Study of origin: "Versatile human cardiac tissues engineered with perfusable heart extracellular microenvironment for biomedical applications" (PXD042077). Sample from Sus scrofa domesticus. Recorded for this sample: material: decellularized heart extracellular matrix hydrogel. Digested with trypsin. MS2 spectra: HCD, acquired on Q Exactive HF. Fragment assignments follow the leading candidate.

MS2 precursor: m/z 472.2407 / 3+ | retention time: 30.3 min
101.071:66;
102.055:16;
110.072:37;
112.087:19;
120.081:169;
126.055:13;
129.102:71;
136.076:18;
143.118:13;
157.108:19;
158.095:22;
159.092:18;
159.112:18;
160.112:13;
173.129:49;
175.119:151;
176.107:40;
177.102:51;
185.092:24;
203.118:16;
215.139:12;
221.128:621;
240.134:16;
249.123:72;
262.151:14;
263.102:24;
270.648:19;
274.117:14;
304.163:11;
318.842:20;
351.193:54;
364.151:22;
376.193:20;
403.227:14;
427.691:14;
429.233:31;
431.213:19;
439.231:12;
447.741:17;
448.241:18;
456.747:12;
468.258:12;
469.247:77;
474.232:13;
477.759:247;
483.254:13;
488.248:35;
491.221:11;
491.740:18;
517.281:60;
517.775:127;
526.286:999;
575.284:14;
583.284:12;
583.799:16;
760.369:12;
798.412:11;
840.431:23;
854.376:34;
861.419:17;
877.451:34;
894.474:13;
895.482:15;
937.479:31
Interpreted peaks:
mz,ion
102.055,Imm-E
112.087,Imm-R-NH3
120.081,Imm-F
157.108,y1-H2O
158.095,y1-NH3
175.119,y1
185.092,int(PS)
221.128,a2
249.123,b2
263.102,int(FD)
304.163,y2
351.193,y10(3+)
364.151,b3
429.233,y8(2+)
469.247,y9-NH3(2+)
477.759,y9(2+)
488.248,y4
517.281,y10-H2O(2+)
517.775,y10-NH3(2+)
526.286,y10(2+)
575.284,y11-NH3(2+)
583.799,y11(2+)
840.431,y8-NH3
937.479,y9-NH3
Rank 1: TFDPPGGVRPSER
How sure: very strong, 99%
Modified residues: none; Molecular formula: C61H95N19O20; Calculated monoisotopic mass: 1413.7001 Da; Precursor error: +0.1 ppm; Intensity explained: 77%; Bonds covered: 7 of 12; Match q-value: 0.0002; Neutral mass: 1413.700 Da; Stretches of unproven order: T1-F2, G6-R9, P10-S11